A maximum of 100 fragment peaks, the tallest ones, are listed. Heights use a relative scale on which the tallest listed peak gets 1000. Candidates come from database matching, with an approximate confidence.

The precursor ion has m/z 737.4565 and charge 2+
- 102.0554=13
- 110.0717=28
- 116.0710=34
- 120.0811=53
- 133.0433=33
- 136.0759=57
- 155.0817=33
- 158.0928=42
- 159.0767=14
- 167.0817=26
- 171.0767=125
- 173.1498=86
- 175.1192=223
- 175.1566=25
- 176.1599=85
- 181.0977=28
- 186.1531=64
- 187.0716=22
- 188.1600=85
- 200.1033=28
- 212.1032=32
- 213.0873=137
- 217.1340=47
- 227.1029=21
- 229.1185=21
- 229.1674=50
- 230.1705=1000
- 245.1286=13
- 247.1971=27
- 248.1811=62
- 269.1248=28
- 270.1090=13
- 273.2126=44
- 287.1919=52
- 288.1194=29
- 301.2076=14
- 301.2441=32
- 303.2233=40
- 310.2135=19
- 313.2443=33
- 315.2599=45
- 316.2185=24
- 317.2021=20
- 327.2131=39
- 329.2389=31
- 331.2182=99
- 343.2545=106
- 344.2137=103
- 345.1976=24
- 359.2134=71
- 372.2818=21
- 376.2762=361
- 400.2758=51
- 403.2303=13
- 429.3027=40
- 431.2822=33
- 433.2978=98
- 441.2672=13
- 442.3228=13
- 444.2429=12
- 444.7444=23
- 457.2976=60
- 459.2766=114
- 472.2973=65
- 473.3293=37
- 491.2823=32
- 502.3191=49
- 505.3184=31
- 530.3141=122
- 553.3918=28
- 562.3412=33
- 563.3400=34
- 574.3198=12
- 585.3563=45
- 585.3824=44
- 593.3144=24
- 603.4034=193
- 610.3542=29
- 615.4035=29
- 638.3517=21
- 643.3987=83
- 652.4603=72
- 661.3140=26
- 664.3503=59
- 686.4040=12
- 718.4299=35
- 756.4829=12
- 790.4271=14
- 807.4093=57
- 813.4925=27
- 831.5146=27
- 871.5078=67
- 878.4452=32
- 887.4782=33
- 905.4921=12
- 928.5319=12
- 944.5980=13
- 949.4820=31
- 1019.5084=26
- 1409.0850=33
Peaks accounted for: 230.1705 is tag ion, 303.2233 is a1, 331.2182 is b1, 376.2762 is y1, 431.2822 is a2, 433.2978 is y2, 441.2672 is b2-18, 459.2766 is b2, 502.3191 is a3, 530.3141 is b3, 563.3400 is y9-18^2, 603.4034 is y4, 615.4035 is a4, 643.3987 is b4, 718.4299 is y5, 756.4829 is b5, 831.5146 is y6, 871.5078 is b6, 928.5319 is b7, 944.5980 is y7
Top candidate: [+229.1629]-TQALLDGLGK[+229.1629]
ID confidence: 0.99
PTMs: a TMT 6/10/11-plex tag on the N-terminus and a TMT 6/10/11-plex tag on K10 | Formula: C60[13C]8H118N14[15N]2O19 | Monoisotopic mass: 1472.8968 Da | Precursor mass error: +1.1 ppm | Intensity explained: 42% | Bond coverage: 9 of 9 | Source protein: SAP domain-containing protein (EHUX00137_LOCUS41950, A0A7S3TPZ4) | Taxon: Emiliania huxleyi | Precursor neutral mass: 1472.898 Da | Order not fixed by the main ion series: none
Probable co-eluting peptide: [+229.1629]-GLYEDAAC[+57.0215]IVPGNNEK[+229.1629] (3+, m/z 736.72): 400.2758 is b2, 505.3184 is y2, 790.4271 is y5, 807.4093 is b5, 878.4452 is b6, 887.4782 is y6, 949.4820 is b7

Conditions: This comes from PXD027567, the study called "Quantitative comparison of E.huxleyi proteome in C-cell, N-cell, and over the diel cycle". Derived from Emiliania huxleyi. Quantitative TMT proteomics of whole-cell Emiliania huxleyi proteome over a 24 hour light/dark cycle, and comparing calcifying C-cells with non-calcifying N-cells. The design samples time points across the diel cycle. Proteolysis: trypsin. Note that the data were acquired on Q Exactive HF with HCD fragmentation.